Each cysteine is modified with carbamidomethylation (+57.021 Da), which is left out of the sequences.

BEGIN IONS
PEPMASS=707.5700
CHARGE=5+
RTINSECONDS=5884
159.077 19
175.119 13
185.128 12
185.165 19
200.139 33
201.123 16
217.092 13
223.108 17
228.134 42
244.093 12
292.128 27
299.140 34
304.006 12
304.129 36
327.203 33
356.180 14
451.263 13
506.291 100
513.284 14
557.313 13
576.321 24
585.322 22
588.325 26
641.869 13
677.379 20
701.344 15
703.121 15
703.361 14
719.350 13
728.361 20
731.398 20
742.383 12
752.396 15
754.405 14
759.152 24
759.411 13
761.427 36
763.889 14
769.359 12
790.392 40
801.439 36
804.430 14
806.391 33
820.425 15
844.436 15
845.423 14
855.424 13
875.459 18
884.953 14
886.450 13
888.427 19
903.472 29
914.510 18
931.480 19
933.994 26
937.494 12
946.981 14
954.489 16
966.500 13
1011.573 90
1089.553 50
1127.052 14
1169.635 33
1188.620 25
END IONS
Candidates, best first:
- ASYYQLALEQLHSHPEALEALGTPLNVHYLR: probable
Modified residues: none; Chemical formula: C161H245N43O47; Monoisotopic mass: 3532.8103 Da; Error: +0.9 ppm; Share of listed intensity explained: 37%; Bonds covered: 11 of 30; Protein: Cytochrome c oxidase assembly factor 1 (COA1, A0AAA9SDW3); Protein positions: 144-174; Protein's organism: Bos taurus
Identified fragments:
mz,ion
175.119,y1
451.263,y3
588.325,y4
801.439,y6
914.510,y7
1011.573,y8
506.291,y8^2
1169.635,y10
585.322,y10^2
641.869,y11^2
677.379,y12^2
875.459,y23^3
159.077,b2
576.321,y10-18^2
304.129,b3-18
327.203,internal LNV
513.284,internal VHYL

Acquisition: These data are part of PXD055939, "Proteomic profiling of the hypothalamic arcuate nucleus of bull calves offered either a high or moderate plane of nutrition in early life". Taxon: Bos taurus. Experimental condition: material: hypothalamic arcuate nucleus. Digestion enzyme: trypsin. Run on Q Exactive HF, fragmented with HCD.